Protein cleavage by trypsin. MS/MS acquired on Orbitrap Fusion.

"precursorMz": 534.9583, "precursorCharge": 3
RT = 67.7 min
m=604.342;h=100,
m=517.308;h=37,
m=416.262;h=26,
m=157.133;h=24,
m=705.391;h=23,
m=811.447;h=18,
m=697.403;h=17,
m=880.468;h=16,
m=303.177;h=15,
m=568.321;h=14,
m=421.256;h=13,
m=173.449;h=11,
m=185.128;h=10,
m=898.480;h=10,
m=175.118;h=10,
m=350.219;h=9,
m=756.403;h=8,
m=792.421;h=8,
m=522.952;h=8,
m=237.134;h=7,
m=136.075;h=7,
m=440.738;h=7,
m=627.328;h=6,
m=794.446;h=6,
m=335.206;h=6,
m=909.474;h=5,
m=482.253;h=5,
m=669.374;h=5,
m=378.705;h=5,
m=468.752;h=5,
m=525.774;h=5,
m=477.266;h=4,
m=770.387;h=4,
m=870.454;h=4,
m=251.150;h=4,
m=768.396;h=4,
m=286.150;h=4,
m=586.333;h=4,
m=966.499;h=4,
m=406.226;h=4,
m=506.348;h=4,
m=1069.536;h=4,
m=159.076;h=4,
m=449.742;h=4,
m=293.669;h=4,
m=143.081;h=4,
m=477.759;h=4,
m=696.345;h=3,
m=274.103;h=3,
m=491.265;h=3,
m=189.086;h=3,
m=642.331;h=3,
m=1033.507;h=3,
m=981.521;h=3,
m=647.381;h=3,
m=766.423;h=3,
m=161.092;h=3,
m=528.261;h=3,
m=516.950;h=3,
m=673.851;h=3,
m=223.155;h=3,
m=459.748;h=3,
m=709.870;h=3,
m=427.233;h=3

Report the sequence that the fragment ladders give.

With a charge of 3+, the precursor at m/z 534.9583 amounts to 1601.853 Da as a neutral molecule.

y ions, from the C-terminus, starting at water plus a proton (19.018):
y1 175.118: +156.100 = R
y2 303.177: +128.059 = Q
y3 416.262: +113.085 = L/I
y4 517.308: +101.046 = T
y5 604.342: +87.034 = S
y6 705.391: +101.049 = T
y7 792.421: +87.030 = S
y9 1069.536: +277.115 = perhaps N + Y (order unknown)
How far from the last y ion to MH+? 533.32 = residues left unassigned

In the b series, reading runs from the N-terminus and begins at a proton (1.007):
b2 185.128: +184.121 = perhaps A + L/I (order unknown)
b4 421.256: +236.128 = perhaps H + V (order unknown)
b6 697.403: +276.147 = perhaps L/I + Y (order unknown)
b7 811.447: +114.044 = N
b8 898.480: +87.033 = S

Across the two ladders, b 421.256 to the complement of y 1069.536: 113.08 = L/I
Across the two ladders, b 697.403 to the complement of y 1069.536: 163.07 = Y

Putting the steps together: {184.121}{236.128}LYNSTSTLQR. This is not a full sequence. Each L may be isoleucine.

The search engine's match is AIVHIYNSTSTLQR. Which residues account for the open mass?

AI accounts for the 184.121 gap (calc. 184.121).
VH accounts for the 236.128 gap (calc. 236.127).
The peptide's calculated mass is 1601.853 Da.

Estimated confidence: very strong
What each peak is: y1 +R 175.118, y2 +Q 303.177, y3 +L 416.262, y4 +T 517.308, y5 +S 604.342, y6 +T 705.391, y7 +S 792.421, y9 +YN 1069.536, y12++ +VHI 709.870, y13++ +I 766.423, b2 +AI 185.128, b4 +VH 421.256, b6 +IY 697.403, b7 +N 811.447, b7++ 406.226, b8 +S 898.480, b8++ 449.742, y2-NH3 286.150, y5-H2O 586.333, y5-H2O++ 293.669, b8-H2O 880.468, b8-H2O++ 440.738, b9-H2O 981.521, b9-H2O++ 491.265, b12-NH3++ 642.331, a2 157.133, int ST-CO 161.092, int ST 189.086, int HI-CO 223.155, int VH 237.134, int HI 251.150, int IVH 350.219, imm(Y) 136.075